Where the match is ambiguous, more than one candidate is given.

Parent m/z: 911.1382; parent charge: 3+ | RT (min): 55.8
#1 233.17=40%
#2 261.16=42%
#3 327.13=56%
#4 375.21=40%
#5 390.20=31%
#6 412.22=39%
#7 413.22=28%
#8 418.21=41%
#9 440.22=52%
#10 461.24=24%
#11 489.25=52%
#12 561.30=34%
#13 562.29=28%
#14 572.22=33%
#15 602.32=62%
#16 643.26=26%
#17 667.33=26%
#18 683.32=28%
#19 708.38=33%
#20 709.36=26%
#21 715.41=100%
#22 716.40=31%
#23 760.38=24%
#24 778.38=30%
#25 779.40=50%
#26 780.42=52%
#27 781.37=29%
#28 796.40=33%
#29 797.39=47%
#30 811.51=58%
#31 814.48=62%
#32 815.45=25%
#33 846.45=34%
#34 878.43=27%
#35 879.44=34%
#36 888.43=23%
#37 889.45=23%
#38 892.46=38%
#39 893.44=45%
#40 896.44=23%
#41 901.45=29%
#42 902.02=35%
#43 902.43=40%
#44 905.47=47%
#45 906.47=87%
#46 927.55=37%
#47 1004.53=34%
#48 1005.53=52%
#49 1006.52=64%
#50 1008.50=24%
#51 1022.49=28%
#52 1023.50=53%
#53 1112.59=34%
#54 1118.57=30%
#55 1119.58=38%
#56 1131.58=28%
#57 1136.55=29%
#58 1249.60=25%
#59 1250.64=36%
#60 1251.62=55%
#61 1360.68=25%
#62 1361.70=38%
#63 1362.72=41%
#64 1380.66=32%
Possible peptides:
1. FLEAPVSGNQQLSNDGM(ox)LVILAAGDR, strong, 90%
Modified residues: oxidation on M17; Molecular formula: C117H191N33O40S; Calculated mass: 2730.3647 Da; Precursor mass error: +10.3 ppm; Bonds covered: 10 of 25; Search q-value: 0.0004; Protein: Cytokine-like nuclear factor N-PAC (GLYR1, Q49A26); Protein positions: 382-407; Neutral mass: 2730.393 Da
Annotated peaks: 233.17 (a2) | 261.16 (b2) | 390.20 (b3) | 418.21 (y4) | 461.24 (b4) | 489.25 (y5) | 602.32 (y6) | 715.41 (y7) | 814.48 (y8) | 905.47 (p-NH3(3+)) | 927.55 (y9) | 1360.68 (y13)

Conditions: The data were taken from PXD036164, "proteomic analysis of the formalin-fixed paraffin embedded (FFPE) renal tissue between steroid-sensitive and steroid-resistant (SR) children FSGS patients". This one is from Homo sapiens. The sample: material: kidney biopsy, formalin-fixed paraffin-embedded; clinical group: focal segmental glomerulosclerosis (children). Proteins were proteolysed with trypsin. Instrument: Q Exactive HF, HCD.